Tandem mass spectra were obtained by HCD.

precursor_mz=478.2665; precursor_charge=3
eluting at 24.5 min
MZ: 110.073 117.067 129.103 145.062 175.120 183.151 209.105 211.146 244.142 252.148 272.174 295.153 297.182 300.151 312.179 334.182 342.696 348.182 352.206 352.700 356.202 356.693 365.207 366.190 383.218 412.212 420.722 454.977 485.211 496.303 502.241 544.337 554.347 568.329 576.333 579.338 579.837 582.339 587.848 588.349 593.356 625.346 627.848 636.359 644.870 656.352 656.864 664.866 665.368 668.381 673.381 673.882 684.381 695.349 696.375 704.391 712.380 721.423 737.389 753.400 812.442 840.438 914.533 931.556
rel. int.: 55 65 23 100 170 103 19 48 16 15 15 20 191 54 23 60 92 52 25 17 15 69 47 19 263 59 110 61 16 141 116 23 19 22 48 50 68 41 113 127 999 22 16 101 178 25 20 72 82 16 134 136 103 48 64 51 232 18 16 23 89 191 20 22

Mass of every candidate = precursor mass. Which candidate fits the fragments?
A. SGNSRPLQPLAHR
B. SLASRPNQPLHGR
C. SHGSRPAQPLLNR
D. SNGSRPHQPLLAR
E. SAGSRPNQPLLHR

Chosen: A (SGNSRPLQPLAHR). Matched fragment ions of the b and y series: 19 for A, 3 for B, 3 for C, 7 for D and 3 for E.

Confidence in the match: secure
Peak identities:
110.073	immonium H
117.067	a2
145.062	b2
175.120	y1
183.151	internal PL-CO
209.105	internal AH
211.146	internal PL
244.142	internal SR
295.153	y2-NH3
297.182	y5(2+)
300.151	b6(2+)
312.179	y2
348.182	b7-NH3(2+)
352.700	y6-NH3(2+)
356.693	b7(2+)
365.207	y3-H2O
366.190	y3-NH3
383.218	y3
412.212	b8-NH3(2+)
420.722	b8(2+)
485.211	b5-NH3
496.303	y4
502.241	b5
544.337	y9(2+)
576.333	y5-NH3
579.338	y10-NH3(2+)
579.837	y10-NH3(2+)+i
587.848	y10(2+)
588.349	y10(2+)+i
593.356	y5
636.359	y11-NH3(2+)
644.870	y11(2+)
664.866	y12-NH3(2+)
665.368	y12-NH3(2+)+i
673.381	y12(2+)
673.882	y12(2+)+i
684.381	a7
695.349	b7-NH3
704.391	y6-NH3
712.380	b7
721.423	y6
812.442	a8
840.438	b8
914.533	y8-NH3
931.556	y8